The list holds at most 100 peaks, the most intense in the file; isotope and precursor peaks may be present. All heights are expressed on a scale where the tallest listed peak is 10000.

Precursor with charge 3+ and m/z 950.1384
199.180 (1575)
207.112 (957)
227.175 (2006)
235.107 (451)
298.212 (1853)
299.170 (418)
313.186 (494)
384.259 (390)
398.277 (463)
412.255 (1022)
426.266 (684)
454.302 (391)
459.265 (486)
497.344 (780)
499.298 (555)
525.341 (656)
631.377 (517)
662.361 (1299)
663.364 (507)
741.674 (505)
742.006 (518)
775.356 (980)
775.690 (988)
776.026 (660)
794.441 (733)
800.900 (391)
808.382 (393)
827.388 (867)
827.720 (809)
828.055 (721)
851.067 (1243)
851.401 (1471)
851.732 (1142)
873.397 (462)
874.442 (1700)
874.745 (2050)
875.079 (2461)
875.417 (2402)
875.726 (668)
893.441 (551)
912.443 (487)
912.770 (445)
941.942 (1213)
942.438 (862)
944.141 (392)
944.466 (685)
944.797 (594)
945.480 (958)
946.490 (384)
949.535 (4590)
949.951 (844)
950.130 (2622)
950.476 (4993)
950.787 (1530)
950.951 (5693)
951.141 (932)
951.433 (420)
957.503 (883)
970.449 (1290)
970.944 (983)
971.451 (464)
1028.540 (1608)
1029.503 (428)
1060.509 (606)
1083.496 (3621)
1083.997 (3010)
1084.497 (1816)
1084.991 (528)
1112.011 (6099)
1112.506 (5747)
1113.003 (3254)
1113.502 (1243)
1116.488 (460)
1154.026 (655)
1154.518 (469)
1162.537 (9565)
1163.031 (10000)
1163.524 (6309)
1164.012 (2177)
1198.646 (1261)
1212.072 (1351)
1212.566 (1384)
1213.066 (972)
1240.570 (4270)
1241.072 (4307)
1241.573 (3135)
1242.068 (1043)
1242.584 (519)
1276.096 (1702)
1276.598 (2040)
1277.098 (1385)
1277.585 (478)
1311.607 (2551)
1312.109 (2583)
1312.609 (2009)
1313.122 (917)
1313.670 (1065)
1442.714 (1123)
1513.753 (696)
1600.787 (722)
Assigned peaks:
459.265: y_4
873.397: y_15^2
941.942: y_16^2 +H
970.449: y_17^2 +G
1083.496: y_19^2 +PE
1112.011: y_20^2 +G
1162.537: y_21^2 +T
1212.072: y_22^2 +V
1240.570: y_23^2 +G
1276.096: y_24^2 +A
851.067: y_24^3
1311.607: y_25^2 +A
874.745: y_25^3
912.443: y_26^3 +L
227.175: b_2 +LL
298.212: b_3 +A
426.266: b_5 +AG
525.341: b_6 +V
1154.026: y_21-NH3^2
199.180: a_2
398.277: a_5
497.344: a_6
944.141: prec-H2O^3
950.130: prec^3
299.170: internal AAGV
313.186: internal LAAG
851.401: y_24^3 iso1
851.732: y_24^3 iso2
875.079: y_25^3 iso1
875.417: y_25^3 iso2
912.770: y_26^3 iso1
942.438: y_16^2 iso1
970.944: y_17^2 iso1
971.451: y_17^2 iso2
1083.997: y_19^2 iso1
1084.497: y_19^2 iso2
1084.991: y_19^2 iso3
1112.506: y_20^2 iso1
1113.003: y_20^2 iso2
1113.502: y_20^2 iso3
1163.031: y_21^2 iso1
1163.524: y_21^2 iso2
1212.566: y_22^2 iso1
1213.066: y_22^2 iso2
1241.072: y_23^2 iso1
1241.573: y_23^2 iso2
1242.068: y_23^2 iso3
1276.598: y_24^2 iso1
1277.098: y_24^2 iso2
1312.109: y_25^2 iso1
1312.609: y_25^2 iso2
1313.122: y_25^2 iso3
Best candidate: LLAAGVTGPEGHEMSRPEEVEAEAVNR (99%)
Theoretical neutral mass: 2847.3821 Da
Bonds covered: 12 of 26
Precursor neutral mass: 2847.393 Da
Probably mixed in: DGQSAEDGIAYYGEGLKK [z=2] - y_6 631.377, y_7 794.441, y_8 957.503, y_9 1028.540, y_11 1198.646, y_12 1313.670, y_13 1442.714, y_14 1513.753, y_15 1600.787

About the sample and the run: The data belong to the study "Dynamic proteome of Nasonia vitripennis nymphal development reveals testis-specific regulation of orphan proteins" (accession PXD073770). The sample was taken from Nasonia vitripennis. Protease: trypsin. The spectra were recorded on Q Exactive HF.